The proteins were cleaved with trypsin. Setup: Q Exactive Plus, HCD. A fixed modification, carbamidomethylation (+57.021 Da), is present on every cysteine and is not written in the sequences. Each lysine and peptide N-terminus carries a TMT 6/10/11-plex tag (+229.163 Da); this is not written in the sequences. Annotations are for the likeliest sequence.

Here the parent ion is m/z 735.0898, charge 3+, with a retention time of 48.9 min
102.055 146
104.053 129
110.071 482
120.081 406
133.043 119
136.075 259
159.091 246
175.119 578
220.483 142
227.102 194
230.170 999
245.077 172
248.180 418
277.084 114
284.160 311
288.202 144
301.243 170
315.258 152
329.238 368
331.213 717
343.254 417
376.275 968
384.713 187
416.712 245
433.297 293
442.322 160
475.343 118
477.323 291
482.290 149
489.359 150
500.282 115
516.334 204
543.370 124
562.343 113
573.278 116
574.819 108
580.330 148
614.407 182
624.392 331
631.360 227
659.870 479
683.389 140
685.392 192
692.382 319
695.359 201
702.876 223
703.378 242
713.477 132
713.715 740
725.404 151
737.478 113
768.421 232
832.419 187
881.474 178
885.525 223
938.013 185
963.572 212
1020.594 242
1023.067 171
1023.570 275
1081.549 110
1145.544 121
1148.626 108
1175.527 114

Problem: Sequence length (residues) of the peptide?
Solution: Residues: 16.

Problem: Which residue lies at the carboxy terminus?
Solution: That is arginine (R).

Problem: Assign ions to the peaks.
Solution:
ion	m/z
y1+ +R	175.119
y3++ +KE	331.213
y7+	1148.626
y7++	574.819
y9++ +AV	659.870
y14++	881.474
y15++ +L	938.013
b1+ +V	329.238
b2+ +L	442.322
b3+ +T	543.370
b4+ +A	614.407
b5+ +V	713.477
b7+ +GD	885.525
a1+	301.243
E immonium	102.055
C(cam) immonium	133.043
cleaved tag	230.170

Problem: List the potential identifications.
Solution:
1. VLTAVGDAVCIVDKER, 0.99

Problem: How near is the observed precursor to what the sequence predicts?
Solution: The theoretical value, m/z 735.0889, yields a relative error of +1.3 ppm.

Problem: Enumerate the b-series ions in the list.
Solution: b1, b2, b3, b4, b5 and b7.

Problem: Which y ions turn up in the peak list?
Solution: y1, y3, y7, y9, y14 and y15.

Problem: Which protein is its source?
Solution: histidine kinase (E8L03_10560, A0ABX6NGT2), residues 376 to 391; number of other genes with the same peptide: 1.